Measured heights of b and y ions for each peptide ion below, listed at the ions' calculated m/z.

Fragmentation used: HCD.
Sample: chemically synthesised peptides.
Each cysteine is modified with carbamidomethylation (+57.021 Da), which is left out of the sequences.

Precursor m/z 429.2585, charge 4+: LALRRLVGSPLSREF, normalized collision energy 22
mass: 166.086, h: 30, assignment: y1
mass: 322.878, h: 10, assignment: b9^3
mass: 374.703, h: 30, assignment: y6^2
mass: 440.298, h: 20, assignment: b8^2
mass: 451.230, h: 20, assignment: y3
mass: 483.814, h: 999, assignment: b9^2
mass: 516.983, h: 20, assignment: b14^3
mass: 532.340, h: 10, assignment: b10^2
mass: 538.262, h: 470, assignment: y4
mass: 588.882, h: 30, assignment: b11^2
mass: 651.346, h: 30, assignment: y5

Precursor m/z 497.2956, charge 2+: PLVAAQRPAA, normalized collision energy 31
mass: 211.144, h: 839, assignment: b2
mass: 258.145, h: 40, assignment: y3
mass: 310.213, h: 240, assignment: b3
mass: 368.727, h: 10, assignment: b7^2
mass: 381.250, h: 80, assignment: b4
mass: 392.227, h: 30, assignment: y8^2
mass: 414.246, h: 50, assignment: y4
mass: 417.253, h: 10, assignment: b8^2
mass: 452.287, h: 20, assignment: b5
mass: 452.772, h: 10, assignment: b9^2
mass: 542.305, h: 140, assignment: y5
mass: 613.342, h: 330, assignment: y6
mass: 684.379, h: 829, assignment: y7
mass: 736.446, h: 30, assignment: b7
mass: 783.447, h: 999, assignment: y8
mass: 896.531, h: 230, assignment: y9

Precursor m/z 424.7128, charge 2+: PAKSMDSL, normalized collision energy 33
mass: 132.102, h: 999, assignment: y1
mass: 169.097, h: 250, assignment: b2
mass: 219.134, h: 699, assignment: y2
mass: 297.192, h: 280, assignment: b3
mass: 315.649, h: 180, assignment: b6^2
mass: 334.161, h: 60, assignment: y3
mass: 359.165, h: 200, assignment: b7^2
mass: 384.224, h: 230, assignment: b4
mass: 465.201, h: 20, assignment: y4
mass: 515.265, h: 240, assignment: b5
mass: 552.233, h: 40, assignment: y5
mass: 630.292, h: 310, assignment: b6
mass: 680.328, h: 290, assignment: y6
mass: 717.324, h: 300, assignment: b7
mass: 751.365, h: 579, assignment: y7